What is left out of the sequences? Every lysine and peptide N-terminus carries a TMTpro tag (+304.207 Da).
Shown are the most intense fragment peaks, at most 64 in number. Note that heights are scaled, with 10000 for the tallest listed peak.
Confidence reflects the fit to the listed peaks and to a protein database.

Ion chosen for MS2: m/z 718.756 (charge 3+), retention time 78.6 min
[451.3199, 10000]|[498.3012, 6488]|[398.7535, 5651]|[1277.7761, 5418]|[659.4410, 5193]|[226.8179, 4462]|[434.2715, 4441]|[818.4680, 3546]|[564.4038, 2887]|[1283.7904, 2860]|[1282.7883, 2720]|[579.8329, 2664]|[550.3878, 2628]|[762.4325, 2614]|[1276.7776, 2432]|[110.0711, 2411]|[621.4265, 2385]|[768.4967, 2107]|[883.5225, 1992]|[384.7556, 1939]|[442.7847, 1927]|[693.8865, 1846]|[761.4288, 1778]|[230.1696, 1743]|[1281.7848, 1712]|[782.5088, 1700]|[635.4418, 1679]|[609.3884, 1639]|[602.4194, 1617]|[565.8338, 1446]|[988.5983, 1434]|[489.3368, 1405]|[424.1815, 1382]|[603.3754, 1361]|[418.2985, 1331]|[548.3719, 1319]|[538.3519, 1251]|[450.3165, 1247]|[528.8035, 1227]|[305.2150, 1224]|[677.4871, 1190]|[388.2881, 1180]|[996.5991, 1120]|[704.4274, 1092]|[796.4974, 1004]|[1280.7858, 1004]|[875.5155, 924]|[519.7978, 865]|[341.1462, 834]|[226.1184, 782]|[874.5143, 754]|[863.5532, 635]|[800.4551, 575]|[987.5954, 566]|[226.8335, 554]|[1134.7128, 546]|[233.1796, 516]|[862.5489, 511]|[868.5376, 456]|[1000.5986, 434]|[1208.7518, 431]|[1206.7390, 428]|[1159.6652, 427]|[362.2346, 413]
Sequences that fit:
#1 IALGHAQYIDFAVK, 0.99
Mods: only the fixed ones
Elemental formula: C89[13C]14H162N20[15N]4O25
Intensity explained: 47%
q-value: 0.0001
Peak identities: 451.32 -> y_1 | 550.39 -> y_2 | 621.43 -> y_3 | 768.50 -> y_4 | 384.76 -> y_4²⁺ | 883.52 -> y_5 | 996.60 -> y_6 | 1159.67 -> y_7 | 418.30 -> b_1 | 489.34 -> b_2 | 602.42 -> b_3 | 659.44 -> b_4 | 796.50 -> b_5 | 398.75 -> b_5²⁺ | 434.27 -> b_6²⁺ | 498.30 -> b_7²⁺ | 579.83 -> b_8²⁺ | 693.89 -> b_10²⁺ | 110.07 -> Imm-H | 305.22 -> cleaved tag

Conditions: enzyme=trypsin. Mass spectrometer used: Orbitrap Fusion Lumos.